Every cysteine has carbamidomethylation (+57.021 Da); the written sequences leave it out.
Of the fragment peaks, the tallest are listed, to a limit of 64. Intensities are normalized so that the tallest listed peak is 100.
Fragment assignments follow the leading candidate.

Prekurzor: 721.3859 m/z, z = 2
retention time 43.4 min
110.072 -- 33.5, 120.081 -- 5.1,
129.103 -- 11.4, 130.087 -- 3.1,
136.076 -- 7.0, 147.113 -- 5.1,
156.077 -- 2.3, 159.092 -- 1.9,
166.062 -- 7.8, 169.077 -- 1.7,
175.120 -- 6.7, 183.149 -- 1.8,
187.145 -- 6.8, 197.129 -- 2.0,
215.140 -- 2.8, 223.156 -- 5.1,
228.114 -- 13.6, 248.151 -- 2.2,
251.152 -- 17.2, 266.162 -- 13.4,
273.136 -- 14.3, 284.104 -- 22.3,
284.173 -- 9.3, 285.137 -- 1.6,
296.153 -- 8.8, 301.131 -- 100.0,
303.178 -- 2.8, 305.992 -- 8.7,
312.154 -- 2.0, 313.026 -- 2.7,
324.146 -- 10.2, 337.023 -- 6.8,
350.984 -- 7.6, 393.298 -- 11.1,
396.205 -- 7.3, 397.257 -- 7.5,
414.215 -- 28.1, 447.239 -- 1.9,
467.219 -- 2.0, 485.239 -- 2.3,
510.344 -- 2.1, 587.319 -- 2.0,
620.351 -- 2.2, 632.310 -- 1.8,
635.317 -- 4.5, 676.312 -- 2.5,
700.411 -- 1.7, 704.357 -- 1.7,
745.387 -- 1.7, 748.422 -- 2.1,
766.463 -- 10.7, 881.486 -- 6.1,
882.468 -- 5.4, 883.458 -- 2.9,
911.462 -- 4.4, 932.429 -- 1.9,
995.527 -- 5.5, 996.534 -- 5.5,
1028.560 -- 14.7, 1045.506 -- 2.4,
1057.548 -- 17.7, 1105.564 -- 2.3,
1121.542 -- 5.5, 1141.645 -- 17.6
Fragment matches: 110.072 (Imm-H); 120.081 (Imm-F); 129.103 (y1-H2O); 130.087 (y1-NH3); 136.076 (Imm-Y); 147.113 (y1); 223.156 (internal HL-CO); 251.152 (internal HL); 266.162 (y2-H2O); 273.136 (a2); 284.173 (y2); 301.131 (b2); 396.205 (b3-H2O); 397.257 (y3); 414.215 (b3); 510.344 (y4); 676.312 (b5); 766.463 (y7); 881.486 (y8); 932.429 (b8); 1028.560 (y9); 1045.506 (b9); 1141.645 (y10)
Proposed sequence: YHLFDGQALLHK 99%
Modifications: none
Formula: C68H100N18O17
Calculated monoisotopic mass: 1440.7514 Da
From protein: Retinoid isomerohydrolase (RPE65, Q16518)
Protein positions: 58-69
Species: Homo sapiens
Measured neutral mass: 1440.757 Da
Stretches of unproven order: Y1-H2, G6-A8

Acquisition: The sample material stems from Homo sapiens. Ion dissociation was performed by HCD.